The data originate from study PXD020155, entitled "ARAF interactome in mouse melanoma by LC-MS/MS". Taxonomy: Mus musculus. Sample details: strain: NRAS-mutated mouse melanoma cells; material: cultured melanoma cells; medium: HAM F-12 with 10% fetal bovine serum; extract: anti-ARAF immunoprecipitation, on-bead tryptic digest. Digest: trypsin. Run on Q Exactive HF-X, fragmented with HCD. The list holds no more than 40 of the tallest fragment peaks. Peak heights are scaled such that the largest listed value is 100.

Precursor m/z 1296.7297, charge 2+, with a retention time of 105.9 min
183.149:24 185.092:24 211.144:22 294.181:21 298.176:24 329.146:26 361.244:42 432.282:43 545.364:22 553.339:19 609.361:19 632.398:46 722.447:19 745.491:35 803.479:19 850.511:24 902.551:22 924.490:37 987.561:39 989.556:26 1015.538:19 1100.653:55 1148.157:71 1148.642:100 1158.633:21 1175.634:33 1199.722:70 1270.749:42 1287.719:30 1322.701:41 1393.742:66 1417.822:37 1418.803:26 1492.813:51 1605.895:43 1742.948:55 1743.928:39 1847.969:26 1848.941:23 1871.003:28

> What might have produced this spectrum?
SPLPLTLQHLVAFWEDISLATIK
P(correct): 99%

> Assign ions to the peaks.
1148.157 y20²⁺, 1199.722 b11, 1393.742 y12, 1100.653 b10, 1742.948 y15, 1492.813 y13, 632.398 y6, 432.282 y4, 1605.895 y14, 361.244 y3, 1270.749 b12, 1322.701 y11, 987.561 b9, 924.490 b16²⁺, 1417.822 b13, 745.491 y7, 1175.634 y10, 1287.719 parent-H2O²⁺, 1871.003 y16, 1847.969 b16, 989.556 y9, 850.511 b8, 183.149 int PL-CO, 185.092 b2, 298.176 b3, 545.364 y5, 211.144 int PL, 1158.633 b21-NH3²⁺, 609.361 b6, 722.447 b7, 553.339 int PLTLQ, 1015.538 b18-H2O²⁺